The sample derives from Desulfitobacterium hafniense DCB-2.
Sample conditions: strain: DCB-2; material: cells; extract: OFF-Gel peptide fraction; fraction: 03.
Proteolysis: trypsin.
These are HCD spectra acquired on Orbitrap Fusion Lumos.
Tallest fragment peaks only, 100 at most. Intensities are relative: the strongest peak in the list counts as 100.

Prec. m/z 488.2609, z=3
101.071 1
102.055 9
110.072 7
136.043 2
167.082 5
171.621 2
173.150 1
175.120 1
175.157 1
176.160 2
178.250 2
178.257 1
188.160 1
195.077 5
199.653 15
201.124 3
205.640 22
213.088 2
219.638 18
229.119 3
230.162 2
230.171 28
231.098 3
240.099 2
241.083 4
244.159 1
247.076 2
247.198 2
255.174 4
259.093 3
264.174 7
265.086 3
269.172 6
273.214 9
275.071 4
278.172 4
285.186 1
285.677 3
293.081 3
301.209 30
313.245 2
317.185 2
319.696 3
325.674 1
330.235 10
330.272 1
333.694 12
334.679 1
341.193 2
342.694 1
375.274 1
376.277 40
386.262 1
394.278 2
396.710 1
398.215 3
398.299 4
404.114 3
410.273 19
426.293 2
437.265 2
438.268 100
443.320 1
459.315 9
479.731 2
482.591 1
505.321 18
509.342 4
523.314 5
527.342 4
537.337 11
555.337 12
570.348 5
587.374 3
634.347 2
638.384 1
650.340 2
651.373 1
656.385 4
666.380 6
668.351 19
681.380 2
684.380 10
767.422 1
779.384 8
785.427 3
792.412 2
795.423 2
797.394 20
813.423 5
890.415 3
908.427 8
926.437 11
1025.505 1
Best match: [+229.1629]-AHVEEM[+31.9898]EK[+229.1629]
Estimated confidence: 90%
Alternatives: none found
Cleavages seen: 7 of 7
Protein: DNA gyrase subunit A (gyrA, B8FXX1)
Measured neutral mass: 1461.761 Da
Identified fragments: 102.06 is imm. E | 110.07 is imm. H | 201.12 is int(VE-CO) | 219.64 is b2^2+ | 229.12 is int(VE) | 230.17 is cleaved tag | 231.10 is int(EE-CO) | 241.08 is int(EE-H2O) | 244.16 is y2-H2O^2+ | 259.09 is int(EE) | 265.09 is int(EM[+31.9898]-CO) | 269.17 is b3^2+ | 273.21 is a1 | 275.07 is int(EM[+31.9898]-H2O) | 293.08 is int(EM[+31.9898]) | 301.21 is b1 | 325.67 is y3-H2O^2+ | 333.69 is b4^2+ | 334.68 is y3^2+ | 376.28 is y1 | 398.22 is b5^2+ | 410.27 is a2 | 438.27 is b2 | 479.73 is b6^2+ | 505.32 is y2 | 509.34 is a3 | 537.34 is b3 | 638.38 is a4 | 650.34 is y3-H2O | 666.38 is b4 | 668.35 is y3 | 779.38 is y4-H2O | 795.42 is b5 | 797.39 is y4 | 908.43 is y5-H2O | 926.44 is y5 | 1025.51 is y6